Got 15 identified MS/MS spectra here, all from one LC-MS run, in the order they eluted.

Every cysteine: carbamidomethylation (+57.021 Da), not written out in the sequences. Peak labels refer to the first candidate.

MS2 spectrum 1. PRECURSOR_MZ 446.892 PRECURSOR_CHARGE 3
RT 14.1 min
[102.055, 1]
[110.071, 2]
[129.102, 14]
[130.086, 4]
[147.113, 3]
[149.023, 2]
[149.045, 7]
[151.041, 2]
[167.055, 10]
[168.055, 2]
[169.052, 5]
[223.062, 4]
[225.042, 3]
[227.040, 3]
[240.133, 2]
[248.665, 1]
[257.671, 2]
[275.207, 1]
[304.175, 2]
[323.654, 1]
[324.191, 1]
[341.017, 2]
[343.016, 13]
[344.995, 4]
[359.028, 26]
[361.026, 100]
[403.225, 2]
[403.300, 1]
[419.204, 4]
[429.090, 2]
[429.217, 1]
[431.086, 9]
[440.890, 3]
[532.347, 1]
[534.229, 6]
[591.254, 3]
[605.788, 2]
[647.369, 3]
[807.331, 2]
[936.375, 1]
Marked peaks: 102.06 imm. E; 129.10 y1-H2O; 130.09 y1-NH3; 147.11 y1; 257.67 y5-H2O++; 275.21 y2; 324.19 y6++; 440.89 prec-H2O+++; 532.35 y5; 647.37 y6; 807.33 b7
Top hit: SFERGDDISGKK - 0.90
Measured neutral mass: 1337.654 Da | Residues whose order the peaks leave open: S1-D6, I8-G10

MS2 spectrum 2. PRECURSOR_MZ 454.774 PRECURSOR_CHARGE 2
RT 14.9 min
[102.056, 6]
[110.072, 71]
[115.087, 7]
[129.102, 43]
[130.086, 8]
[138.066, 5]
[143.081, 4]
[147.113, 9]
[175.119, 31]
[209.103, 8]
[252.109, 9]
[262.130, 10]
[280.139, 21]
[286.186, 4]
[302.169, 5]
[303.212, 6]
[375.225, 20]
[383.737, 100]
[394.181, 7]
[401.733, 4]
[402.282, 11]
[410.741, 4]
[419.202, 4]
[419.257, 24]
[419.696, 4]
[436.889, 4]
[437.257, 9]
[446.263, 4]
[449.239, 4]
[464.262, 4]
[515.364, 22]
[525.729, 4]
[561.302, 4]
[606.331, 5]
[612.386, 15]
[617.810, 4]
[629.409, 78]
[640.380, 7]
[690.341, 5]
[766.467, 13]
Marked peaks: 110.07 imm. H; 115.09 a2; 143.08 b2; 175.12 y1; 209.10 internal AH; 252.11 internal HN; 262.13 b3-H2O; 280.14 b3; 286.19 y2-NH3; 303.21 y2; 375.23 y6-NH3++; 383.74 y6++; 394.18 b4; 402.28 y3; 410.74 y7-NH3++; 419.26 y7++; 446.26 prec-NH3++; 464.26 internal HNLV; 515.36 y4; 606.33 b6; 612.39 y5-NH3; 629.41 y5; 766.47 y6
Top hit: AAHNLVKR - 0.99
Measured neutral mass: 907.533 Da | Residues whose order the peaks leave open: none

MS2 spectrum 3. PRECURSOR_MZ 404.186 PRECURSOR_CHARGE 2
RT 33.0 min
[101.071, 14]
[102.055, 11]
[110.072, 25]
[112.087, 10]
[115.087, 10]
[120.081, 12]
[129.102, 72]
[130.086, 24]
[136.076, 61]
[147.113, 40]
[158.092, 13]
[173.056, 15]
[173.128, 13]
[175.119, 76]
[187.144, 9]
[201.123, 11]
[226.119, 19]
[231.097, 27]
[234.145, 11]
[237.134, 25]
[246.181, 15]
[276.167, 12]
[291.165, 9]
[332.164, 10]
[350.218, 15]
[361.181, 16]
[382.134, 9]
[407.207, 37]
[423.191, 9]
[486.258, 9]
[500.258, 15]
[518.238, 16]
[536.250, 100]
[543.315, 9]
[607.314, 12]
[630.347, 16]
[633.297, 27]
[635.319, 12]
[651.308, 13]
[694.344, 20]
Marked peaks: 102.06 imm. E; 112.09 imm. R-NH3; 158.09 y1-NH3; 173.06 b2; 175.12 y1; 276.17 y2; 407.21 y3; 518.24 y4-H2O; 536.25 y4; 635.32 y5
Top hit: DGVEMTR - 0.99
Measured neutral mass: 806.357 Da | Residues whose order the peaks leave open: D1-G2

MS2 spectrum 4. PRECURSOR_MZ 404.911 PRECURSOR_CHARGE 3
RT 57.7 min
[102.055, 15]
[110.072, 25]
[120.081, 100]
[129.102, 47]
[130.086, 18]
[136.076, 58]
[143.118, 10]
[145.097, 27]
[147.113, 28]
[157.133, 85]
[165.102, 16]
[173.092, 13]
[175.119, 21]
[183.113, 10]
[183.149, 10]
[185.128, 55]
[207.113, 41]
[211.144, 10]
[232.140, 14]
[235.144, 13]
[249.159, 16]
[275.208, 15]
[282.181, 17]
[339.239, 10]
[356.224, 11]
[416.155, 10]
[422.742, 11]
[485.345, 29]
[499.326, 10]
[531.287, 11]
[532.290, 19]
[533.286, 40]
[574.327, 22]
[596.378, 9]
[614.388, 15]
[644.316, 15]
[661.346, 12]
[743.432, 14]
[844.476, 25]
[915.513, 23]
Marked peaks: 102.06 imm. E; 129.10 y1-H2O; 130.09 y1-NH3; 147.11 y1; 157.13 a2; 185.13 b2; 275.21 y2; 339.24 internal PIK; 422.74 y7++; 485.35 y4; 596.38 y5-H2O; 614.39 y5; 743.43 y6; 844.48 y7; 915.51 y8
Top hit: LALATEEPIKK - 0.99
Measured neutral mass: 1211.711 Da | Residues whose order the peaks leave open: L1-A2, P8-I9

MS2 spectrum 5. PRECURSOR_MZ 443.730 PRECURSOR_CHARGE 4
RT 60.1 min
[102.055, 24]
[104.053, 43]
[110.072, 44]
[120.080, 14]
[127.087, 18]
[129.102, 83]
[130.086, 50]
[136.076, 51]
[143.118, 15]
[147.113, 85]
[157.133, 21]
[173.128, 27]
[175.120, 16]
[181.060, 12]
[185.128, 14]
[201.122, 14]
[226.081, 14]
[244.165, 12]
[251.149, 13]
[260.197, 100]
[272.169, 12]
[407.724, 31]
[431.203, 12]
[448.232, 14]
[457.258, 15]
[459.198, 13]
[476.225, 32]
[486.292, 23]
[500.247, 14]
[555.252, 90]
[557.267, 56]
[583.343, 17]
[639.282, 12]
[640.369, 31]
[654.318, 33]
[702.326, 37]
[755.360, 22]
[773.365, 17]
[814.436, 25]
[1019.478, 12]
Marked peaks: 102.06 a1; 110.07 imm. H; 129.10 y1-H2O; 130.09 y1-NH3; 136.08 imm. Y; 147.11 y1; 173.13 internal TV-CO; 201.12 internal TV; 226.08 b2-H2O; 251.15 internal LH; 260.20 y2; 407.72 y7++; 457.26 y8++; 476.23 b4-H2O; 639.28 b5-H2O; 814.44 y7
Top hit: ENLHYTTVADRPDIK - 0.90
Measured neutral mass: 1770.891 Da | Residues whose order the peaks leave open: E1-T7, A9-D13
Likely co-fragmented peptide: RDVEGMGPPEIK [z=3] - 486.29 y4; 500.25 b4; 557.27 b5; 583.34 y5; 640.37 y6

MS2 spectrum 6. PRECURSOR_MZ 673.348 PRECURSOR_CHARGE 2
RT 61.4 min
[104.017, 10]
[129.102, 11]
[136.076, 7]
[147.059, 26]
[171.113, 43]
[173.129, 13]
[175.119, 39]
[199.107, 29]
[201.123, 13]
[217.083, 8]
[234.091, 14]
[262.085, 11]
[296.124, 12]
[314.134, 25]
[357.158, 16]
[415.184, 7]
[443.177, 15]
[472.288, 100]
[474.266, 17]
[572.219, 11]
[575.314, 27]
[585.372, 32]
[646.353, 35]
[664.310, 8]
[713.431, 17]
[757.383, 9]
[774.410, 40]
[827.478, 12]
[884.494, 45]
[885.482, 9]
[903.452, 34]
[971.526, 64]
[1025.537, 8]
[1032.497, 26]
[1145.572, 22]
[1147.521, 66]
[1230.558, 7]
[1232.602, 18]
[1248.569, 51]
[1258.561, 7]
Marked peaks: 173.13 a2; 175.12 y1; 201.12 b2; 472.29 y4; 585.37 y5; 713.43 y6; 1145.57 y10; 1232.60 y11
Top hit: ISCGSQQIPVTR - 0.99
Measured neutral mass: 1344.681 Da | Residues whose order the peaks leave open: C3-Q6, P9-T11

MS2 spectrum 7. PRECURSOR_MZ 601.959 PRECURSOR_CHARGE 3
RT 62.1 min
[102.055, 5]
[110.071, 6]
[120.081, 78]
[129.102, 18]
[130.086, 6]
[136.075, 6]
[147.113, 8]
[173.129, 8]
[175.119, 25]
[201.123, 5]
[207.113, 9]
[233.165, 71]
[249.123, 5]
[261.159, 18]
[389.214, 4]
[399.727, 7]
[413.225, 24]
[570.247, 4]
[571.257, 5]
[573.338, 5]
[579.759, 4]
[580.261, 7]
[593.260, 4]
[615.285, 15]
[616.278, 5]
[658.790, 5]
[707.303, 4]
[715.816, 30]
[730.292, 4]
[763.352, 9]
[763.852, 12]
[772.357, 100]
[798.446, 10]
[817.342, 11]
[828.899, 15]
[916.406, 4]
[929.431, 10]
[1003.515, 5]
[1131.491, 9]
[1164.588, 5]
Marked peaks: 102.06 imm. E; 110.07 imm. H; 120.08 imm. F; 175.12 y1; 207.11 y3++; 233.17 a2; 261.16 b2; 413.23 y3; 615.29 y5; 658.79 y11++; 707.30 y12-NH3++; 715.82 y12++; 763.35 y13-H2O++; 763.85 y13-H2O++ isotope; 772.36 y13++; 817.34 y7; 828.90 y14++; 916.41 y8
Top hit: FIINDREVSDSDTHR - 0.99
Measured neutral mass: 1802.855 Da | Residues whose order the peaks leave open: D5-E7, S9-D10, S11-D12, T13-H14

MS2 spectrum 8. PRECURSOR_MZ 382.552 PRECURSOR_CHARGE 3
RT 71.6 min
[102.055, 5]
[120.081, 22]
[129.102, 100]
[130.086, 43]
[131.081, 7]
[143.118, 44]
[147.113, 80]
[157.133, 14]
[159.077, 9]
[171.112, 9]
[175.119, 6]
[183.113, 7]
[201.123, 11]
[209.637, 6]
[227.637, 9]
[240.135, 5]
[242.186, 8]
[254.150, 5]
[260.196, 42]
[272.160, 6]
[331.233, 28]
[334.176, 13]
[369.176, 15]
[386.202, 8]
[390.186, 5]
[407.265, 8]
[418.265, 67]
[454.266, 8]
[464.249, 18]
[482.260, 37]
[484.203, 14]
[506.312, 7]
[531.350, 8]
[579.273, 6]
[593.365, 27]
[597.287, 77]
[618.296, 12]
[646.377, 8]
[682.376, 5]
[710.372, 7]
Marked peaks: 102.06 a1; 129.10 y1-H2O; 130.09 y1-NH3; 131.08 internal SA-CO; 147.11 y1; 159.08 internal SA; 201.12 y4-NH3++; 209.64 y4++; 242.19 y2-H2O; 254.15 internal LSA-H2O; 260.20 y2; 272.16 internal LSA; 331.23 y3; 369.18 b3-H2O; 418.27 y4; 482.26 b4-H2O; 531.35 y5; 597.29 b5-H2O; 646.38 y6; 710.37 b6-H2O
Top hit: EEKIDLSAIK - 0.99
Measured neutral mass: 1144.634 Da | Residues whose order the peaks leave open: E1-I4

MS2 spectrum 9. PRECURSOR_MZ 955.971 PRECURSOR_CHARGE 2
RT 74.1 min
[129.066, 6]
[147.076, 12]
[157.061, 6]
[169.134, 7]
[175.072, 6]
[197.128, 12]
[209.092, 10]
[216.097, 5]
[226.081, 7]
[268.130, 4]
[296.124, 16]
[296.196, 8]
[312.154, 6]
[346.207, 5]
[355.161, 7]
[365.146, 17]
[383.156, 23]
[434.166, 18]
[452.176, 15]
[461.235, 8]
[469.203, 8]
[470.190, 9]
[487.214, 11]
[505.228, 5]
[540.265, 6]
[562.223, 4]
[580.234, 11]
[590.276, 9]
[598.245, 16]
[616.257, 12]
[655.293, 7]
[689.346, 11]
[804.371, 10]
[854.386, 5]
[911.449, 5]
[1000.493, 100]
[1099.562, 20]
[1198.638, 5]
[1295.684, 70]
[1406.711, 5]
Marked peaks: 147.08 internal SS-CO; 157.06 internal SS-H2O; 169.13 internal PV-CO; 175.07 internal SS; 197.13 internal PV; 209.09 b2-H2O; 216.10 internal SQ; 296.12 b3-H2O; 296.20 internal PVV; 312.15 internal PVD; 346.21 y3; 383.16 b4-H2O; 461.24 y4; 470.19 b5-H2O; 487.21 internal PSSSQ; 540.27 internal PVDVE; 590.28 y5; 598.25 b6-H2O; 616.26 b6; 655.29 internal PVDVED; 689.35 y6; 804.37 y7; 911.45 b9; 1000.49 y9; 1099.56 y10; 1198.64 y11; 1295.68 y12; 1406.71 y13-NH3
Top hit: EPSSSQPVVPVDVEDQAK - 0.99
Measured neutral mass: 1909.927 Da | Residues whose order the peaks leave open: E1-Q6, P10-V11, Q16-K18

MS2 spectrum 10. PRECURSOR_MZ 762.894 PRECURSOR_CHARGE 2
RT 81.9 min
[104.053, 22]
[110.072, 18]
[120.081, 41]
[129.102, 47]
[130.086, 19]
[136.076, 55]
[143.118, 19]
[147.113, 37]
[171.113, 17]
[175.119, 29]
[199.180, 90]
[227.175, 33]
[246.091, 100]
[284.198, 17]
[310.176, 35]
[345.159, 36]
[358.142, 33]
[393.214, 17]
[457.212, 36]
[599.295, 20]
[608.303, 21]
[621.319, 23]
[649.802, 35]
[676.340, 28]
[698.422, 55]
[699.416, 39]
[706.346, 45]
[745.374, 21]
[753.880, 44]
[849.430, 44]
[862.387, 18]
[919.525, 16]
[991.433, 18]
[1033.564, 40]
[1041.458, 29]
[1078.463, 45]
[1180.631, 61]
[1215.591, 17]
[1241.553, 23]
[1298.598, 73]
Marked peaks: 104.05 imm. M; 120.08 imm. F; 129.10 y1-H2O; 130.09 y1-NH3; 147.11 y1; 246.09 b2; 345.16 b3; 919.53 y8; 1033.56 y9; 1180.63 y10
Top hit: MNVFNTEVRSLSK - 0.90
Measured neutral mass: 1523.773 Da | Residues whose order the peaks leave open: M1-N2, T6-S12

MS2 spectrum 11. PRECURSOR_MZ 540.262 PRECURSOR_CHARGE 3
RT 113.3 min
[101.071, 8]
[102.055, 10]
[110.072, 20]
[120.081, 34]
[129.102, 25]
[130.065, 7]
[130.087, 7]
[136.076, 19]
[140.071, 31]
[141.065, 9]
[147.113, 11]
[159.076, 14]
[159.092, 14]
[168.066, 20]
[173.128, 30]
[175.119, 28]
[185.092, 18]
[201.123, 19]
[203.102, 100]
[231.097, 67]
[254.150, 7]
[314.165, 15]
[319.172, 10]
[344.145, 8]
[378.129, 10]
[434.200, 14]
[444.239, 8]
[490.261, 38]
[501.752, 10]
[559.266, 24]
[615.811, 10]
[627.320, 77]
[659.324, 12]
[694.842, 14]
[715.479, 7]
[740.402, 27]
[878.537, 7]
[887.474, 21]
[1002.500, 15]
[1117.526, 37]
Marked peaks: 102.06 imm. E; 110.07 imm. H; 120.08 imm. F; 141.07 internal AS-H2O; 159.08 internal AS; 173.13 internal SI-CO; 175.12 y1; 201.12 internal SI; 203.10 a2; 231.10 b2; 314.17 y5++; 344.15 internal IDD; 378.13 internal DDF; 444.24 y7++; 490.26 y4; 501.75 y8++; 559.27 y9++; 615.81 y10++; 627.32 y5; 659.32 y11++; 694.84 y12++; 740.40 y6; 887.47 y7; 1002.50 y8; 1117.53 y9
Top hit: TEASIDDFIHSVER - 0.99
Measured neutral mass: 1617.764 Da | Residues whose order the peaks leave open: T1-E2, S11-E13

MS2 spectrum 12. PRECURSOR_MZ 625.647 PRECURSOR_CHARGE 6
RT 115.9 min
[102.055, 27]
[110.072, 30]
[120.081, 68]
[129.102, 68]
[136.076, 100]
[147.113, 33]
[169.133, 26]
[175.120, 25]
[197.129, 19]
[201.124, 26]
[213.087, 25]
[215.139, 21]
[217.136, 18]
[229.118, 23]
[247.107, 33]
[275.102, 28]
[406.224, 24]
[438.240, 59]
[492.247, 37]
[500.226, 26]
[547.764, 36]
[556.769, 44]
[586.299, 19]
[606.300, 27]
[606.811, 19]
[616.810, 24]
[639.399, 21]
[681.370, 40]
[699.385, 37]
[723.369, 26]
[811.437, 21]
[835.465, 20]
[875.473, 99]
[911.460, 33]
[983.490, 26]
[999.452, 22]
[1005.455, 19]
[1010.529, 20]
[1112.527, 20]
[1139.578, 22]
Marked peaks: 102.06 imm. E; 110.07 imm. H; 120.08 imm. F; 129.10 y1-H2O; 136.08 imm. Y; 147.11 y1; 169.13 internal PV-CO; 197.13 internal PV; 201.12 internal LS; 213.09 internal PD; 215.14 internal LT; 229.12 internal VE; 406.22 y8++; 492.25 y10++; 547.76 y11-H2O++; 556.77 y11++; 586.30 b5; 606.30 y12++; 639.40 y6; 681.37 b6-H2O; 699.39 b6; 811.44 y8; 911.46 b8; 983.49 y10; 1010.53 b9; 1112.53 y11; 1139.58 b10
Top hit: TFHLSLPDVELTSPVSSHAEYQVVEGDGDGGHKLK - 0.90
Measured neutral mass: 3747.838 Da | Residues whose order the peaks leave open: T1-S5, P7-D8, L11-V23, G26-D27, G28-D29, G30-L34

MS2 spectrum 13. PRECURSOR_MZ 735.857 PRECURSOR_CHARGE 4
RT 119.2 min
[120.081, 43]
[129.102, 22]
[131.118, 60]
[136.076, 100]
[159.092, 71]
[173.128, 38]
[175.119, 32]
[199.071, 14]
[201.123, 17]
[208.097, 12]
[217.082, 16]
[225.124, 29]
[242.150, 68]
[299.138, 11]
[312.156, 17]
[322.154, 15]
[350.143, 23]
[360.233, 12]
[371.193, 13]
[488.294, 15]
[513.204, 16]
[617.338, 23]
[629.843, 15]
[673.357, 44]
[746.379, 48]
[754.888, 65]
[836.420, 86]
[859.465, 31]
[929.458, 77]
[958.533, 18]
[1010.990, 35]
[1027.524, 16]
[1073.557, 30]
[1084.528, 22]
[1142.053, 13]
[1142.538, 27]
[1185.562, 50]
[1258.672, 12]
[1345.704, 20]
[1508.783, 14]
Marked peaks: 120.08 imm. F; 136.08 imm. Y; 159.09 imm. W; 173.13 internal SI-CO; 175.12 y1; 199.07 internal ES-H2O; 201.12 internal SI; 217.08 internal ES; 225.12 b2-NH3; 242.15 b2; 360.23 y3; 371.19 b3; 488.29 y4; 617.34 y5; 629.84 y11++; 673.36 y12++; 746.38 y6; 754.89 y13++; 836.42 y14++; 859.47 y7; 929.46 y15++; 958.53 y8; 1010.99 y16++; 1073.56 y9; 1084.53 y17++; 1185.56 y19++; 1258.67 y11; 1345.70 y12; 1508.78 y13
Top hit: LQESISDFYWYYSGKDVIEEQGKR - 0.99
Measured neutral mass: 2939.399 Da | Residues whose order the peaks leave open: L1-Q2, S4-I5, S6-D7, G14-K15, G22-K23

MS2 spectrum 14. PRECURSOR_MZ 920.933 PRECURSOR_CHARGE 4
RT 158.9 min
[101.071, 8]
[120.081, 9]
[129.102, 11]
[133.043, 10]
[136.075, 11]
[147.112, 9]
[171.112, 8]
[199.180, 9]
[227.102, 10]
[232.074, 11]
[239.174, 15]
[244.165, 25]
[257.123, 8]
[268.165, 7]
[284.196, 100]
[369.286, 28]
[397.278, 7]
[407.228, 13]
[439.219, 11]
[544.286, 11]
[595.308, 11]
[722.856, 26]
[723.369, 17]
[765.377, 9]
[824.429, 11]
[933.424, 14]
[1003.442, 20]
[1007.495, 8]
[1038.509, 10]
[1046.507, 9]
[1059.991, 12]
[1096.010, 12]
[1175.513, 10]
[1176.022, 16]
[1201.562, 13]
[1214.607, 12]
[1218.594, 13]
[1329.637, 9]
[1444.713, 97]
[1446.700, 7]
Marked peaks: 101.07 a2; 120.08 imm. F; 129.10 y1-H2O; 133.04 imm. C(cam); 136.08 imm. Y; 147.11 y1; 257.12 b3; 439.22 y3; 595.31 y5; 765.38 y13++; 933.42 b9; 1003.44 y17++; 1046.51 b10; 1059.99 y18++; 1175.51 y20++; 1176.02 y20++ isotope; 1201.56 b12-NH3; 1214.61 y10; 1218.59 b12; 1329.64 y11
Top hit: AGQYDGLVELATICALCNDSSLDFNETKGVYEK - 0.90
Measured neutral mass: 3679.703 Da | Residues whose order the peaks leave open: A1-Q3, Y4-E9, A11-T12, C14-A15, C17-S20, S21-L22, F24-K28, G29-V30, Y31-E32

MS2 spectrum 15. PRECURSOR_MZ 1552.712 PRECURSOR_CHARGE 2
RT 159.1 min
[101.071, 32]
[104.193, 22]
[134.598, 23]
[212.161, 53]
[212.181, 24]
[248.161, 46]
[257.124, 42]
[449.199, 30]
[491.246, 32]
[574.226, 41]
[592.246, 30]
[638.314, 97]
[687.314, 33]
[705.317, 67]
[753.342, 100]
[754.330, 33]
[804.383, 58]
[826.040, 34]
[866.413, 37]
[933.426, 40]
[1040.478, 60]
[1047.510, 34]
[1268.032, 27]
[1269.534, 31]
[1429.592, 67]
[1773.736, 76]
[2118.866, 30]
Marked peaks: 101.07 a2; 248.16 y2; 257.12 b3; 449.20 internal YDGL; 491.25 y4; 574.23 b6-H2O; 592.25 b6; 638.31 y5; 687.31 b7-H2O; 705.32 b7; 753.34 y6; 804.38 b8; 866.41 y7; 933.43 b9; 1040.48 y9; 1429.59 y12; 1773.74 y15
Top hit: AGQYDGLVELATICALCNDSSLDFNETK - 0.90
Measured neutral mass: 3103.409 Da | Residues whose order the peaks leave open: A1-Q3, Y4-G6, L10-I13, C14-L16, C17-D19, N25-E26, T27-K28

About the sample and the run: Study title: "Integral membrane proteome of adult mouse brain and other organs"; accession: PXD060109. This one is from Mus musculus. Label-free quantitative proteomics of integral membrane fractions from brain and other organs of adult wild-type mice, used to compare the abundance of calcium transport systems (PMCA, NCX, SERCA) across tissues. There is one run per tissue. Conditions of this sample: genotype: wild type; material: skeletal muscle; extract: integral membrane fraction (carbonate-extracted); time: adult. The digesting enzyme was trypsin.